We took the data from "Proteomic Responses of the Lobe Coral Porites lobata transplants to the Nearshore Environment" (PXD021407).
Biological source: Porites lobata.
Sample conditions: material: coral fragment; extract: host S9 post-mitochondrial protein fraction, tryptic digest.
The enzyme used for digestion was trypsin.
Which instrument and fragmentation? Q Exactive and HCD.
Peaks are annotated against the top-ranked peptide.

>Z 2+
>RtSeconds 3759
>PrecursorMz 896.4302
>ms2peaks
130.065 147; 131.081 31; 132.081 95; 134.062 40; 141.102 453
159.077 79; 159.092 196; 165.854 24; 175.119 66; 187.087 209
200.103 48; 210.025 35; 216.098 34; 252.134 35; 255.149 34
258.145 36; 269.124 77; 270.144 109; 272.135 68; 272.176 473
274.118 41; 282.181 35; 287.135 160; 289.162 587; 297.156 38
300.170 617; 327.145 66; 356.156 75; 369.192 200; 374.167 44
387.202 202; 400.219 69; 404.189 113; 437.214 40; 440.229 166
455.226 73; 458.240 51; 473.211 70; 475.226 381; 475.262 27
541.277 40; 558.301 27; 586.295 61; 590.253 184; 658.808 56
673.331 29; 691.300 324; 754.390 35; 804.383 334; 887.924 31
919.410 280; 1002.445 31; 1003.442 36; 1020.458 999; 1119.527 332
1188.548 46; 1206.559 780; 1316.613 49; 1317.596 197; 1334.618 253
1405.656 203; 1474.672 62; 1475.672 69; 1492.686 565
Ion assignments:
  1020.458 y9
  1206.559 y11
  300.170 b2
  289.162 y2
  1492.686 y14
  272.176 a2
  475.226 y4
  804.383 y7
  1119.527 y10
  691.300 y6
  919.410 y8
  1334.618 y12
  1405.656 y13
  387.202 b3
  369.192 b3-H2O
  1317.596 y12-NH3
  159.092 W immonium
  590.253 y5
  440.229 b4-H2O
  287.135 internal SAQ
  404.189 y3
  159.077 internal SA
  269.124 internal SAQ-H2O
  473.211 internal WSAQ
  1475.672 y14-NH3
  272.135 y2-NH3
  175.119 y1
  1474.672 y14-H2O
  586.295 b5
  658.808 y12-H2O 2+
  458.240 b4
  1316.613 y12-H2O
  200.103 internal AQ
  1188.548 y11-H2O
  374.167 internal SAQS
  274.118 internal WS
  1003.442 y9-H2O isotope
  754.390 b7-H2O
  216.098 internal QS
  887.924 p-NH3 2+
  131.081 internal SA-CO
  1002.445 y9-H2O
  673.331 b6
  558.301 a5
Hits:
- LWSAQSVTDLTDADNR: 0.99
Chemical formula: C75H118N22O29
Monoisotopic mass: 1790.8435 Da
Cleavages seen: 14 of 15
Order not shown by the fragments: L1-W2